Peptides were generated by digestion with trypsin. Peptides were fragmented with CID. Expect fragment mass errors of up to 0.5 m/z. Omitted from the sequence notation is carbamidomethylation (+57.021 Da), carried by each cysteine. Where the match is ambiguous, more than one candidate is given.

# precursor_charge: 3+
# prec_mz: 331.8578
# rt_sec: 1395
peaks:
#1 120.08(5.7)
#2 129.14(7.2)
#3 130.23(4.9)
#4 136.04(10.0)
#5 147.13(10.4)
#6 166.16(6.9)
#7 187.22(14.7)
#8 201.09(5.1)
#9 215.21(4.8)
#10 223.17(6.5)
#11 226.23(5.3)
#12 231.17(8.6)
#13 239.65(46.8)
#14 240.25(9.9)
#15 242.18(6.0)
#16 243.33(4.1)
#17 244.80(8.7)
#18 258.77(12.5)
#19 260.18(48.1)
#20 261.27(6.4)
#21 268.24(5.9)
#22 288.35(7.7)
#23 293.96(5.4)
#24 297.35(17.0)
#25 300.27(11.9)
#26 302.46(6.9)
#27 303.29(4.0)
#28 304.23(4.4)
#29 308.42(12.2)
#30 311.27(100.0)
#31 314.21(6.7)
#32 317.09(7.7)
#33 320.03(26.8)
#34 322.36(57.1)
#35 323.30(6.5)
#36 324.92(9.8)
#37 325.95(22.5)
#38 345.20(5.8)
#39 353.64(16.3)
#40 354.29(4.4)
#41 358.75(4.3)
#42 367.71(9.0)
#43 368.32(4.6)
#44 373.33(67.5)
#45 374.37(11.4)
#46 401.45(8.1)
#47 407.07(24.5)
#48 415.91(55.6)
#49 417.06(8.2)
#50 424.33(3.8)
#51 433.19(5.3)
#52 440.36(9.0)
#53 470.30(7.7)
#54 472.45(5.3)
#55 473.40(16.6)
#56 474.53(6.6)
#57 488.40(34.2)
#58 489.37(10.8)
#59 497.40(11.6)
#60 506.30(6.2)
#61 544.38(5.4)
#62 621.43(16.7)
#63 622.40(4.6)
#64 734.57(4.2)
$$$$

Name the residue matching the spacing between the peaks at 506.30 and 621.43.
A gap of 115.13 fits aspartate (D), residue mass 115.03.

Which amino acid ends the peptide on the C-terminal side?
K (lysine).

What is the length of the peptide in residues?
Residue count: 8.

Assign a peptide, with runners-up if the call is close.
YKDVDLLK
Estimated confidence: 0.99

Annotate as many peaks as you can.
129.14 (y1-H2O) | 136.04 (immonium Y) | 147.13 (y1) | 187.22 (y3²⁺) | 242.18 (y2-H2O) | 244.80 (y4²⁺ or b4-H2O²⁺) | 260.18 (y2) | 311.27 (b5²⁺) | 325.95 (parent-H2O³⁺) | 367.71 (b6²⁺) | 373.33 (y3) | 374.37 (y3 iso1) | 407.07 (b3 or y7-H2O²⁺) | 415.91 (y7²⁺) | 424.33 (b7²⁺) | 488.40 (y4) | 489.37 (y4 iso1) | 506.30 (b4) | 621.43 (b5) | 622.40 (b5 iso1) | 734.57 (b6)